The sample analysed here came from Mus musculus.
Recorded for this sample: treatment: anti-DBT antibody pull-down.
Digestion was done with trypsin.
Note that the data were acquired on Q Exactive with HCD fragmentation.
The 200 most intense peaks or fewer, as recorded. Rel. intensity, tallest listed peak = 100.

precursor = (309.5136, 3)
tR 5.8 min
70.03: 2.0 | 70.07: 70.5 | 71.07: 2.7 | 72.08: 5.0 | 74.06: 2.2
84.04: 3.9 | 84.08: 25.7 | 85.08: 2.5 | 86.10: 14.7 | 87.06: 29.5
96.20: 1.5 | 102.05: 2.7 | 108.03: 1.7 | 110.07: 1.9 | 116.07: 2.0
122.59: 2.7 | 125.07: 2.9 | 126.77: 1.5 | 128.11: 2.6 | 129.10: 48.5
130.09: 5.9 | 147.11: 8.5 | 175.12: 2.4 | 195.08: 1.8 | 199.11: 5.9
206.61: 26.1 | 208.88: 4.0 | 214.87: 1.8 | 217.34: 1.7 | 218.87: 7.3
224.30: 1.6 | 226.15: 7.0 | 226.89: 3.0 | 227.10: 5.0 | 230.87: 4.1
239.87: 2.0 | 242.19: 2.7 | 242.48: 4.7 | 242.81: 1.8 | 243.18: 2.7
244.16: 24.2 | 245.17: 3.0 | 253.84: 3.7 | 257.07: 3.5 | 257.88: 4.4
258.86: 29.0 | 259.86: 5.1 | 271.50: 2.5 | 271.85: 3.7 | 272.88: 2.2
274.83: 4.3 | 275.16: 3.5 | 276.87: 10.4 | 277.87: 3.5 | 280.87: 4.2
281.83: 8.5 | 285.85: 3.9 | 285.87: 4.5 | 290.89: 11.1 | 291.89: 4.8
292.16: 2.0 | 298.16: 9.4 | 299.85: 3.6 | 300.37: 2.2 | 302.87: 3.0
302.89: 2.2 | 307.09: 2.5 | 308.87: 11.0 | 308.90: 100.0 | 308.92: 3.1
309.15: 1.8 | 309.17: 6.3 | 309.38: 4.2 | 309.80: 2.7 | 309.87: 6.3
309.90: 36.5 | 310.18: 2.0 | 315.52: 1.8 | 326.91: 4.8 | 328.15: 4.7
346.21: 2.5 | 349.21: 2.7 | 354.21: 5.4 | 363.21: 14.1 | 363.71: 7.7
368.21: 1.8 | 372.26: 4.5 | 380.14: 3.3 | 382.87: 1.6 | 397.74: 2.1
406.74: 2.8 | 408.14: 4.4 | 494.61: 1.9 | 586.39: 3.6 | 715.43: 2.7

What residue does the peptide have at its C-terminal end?
Lysine (K)

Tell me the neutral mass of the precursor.
Taking the proton mass 1.00728 off the m/z and then multiplying by 3 gives 925.519 Da.

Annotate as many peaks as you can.
y1 +K = 147.11, y1^2 = 74.06, y2 +P = 244.16, y2^2 = 122.59, y3 +K = 372.26, y4^2 +L = 243.18, y5 +T = 586.39, y6 +E = 715.43, y7^2 +P = 406.74, y7^3 = 271.50, y1-H2O = 129.10, y1-NH3 = 130.09, y2-H2O = 226.15, y6-H2O^2 = 349.21, y7-H2O^2 = 397.74, b2-NH3 = 195.08, a1 = 87.06, internal-PET = 328.15, imm P = 70.07, imm E-H2O = 84.04, imm K-NH3 = 84.08, imm L/I = 86.10, imm E = 102.05, imm P+i = 71.07, imm K-NH3+i = 85.08, y2+i = 245.17

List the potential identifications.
{"NPETLKPK": "near certain"}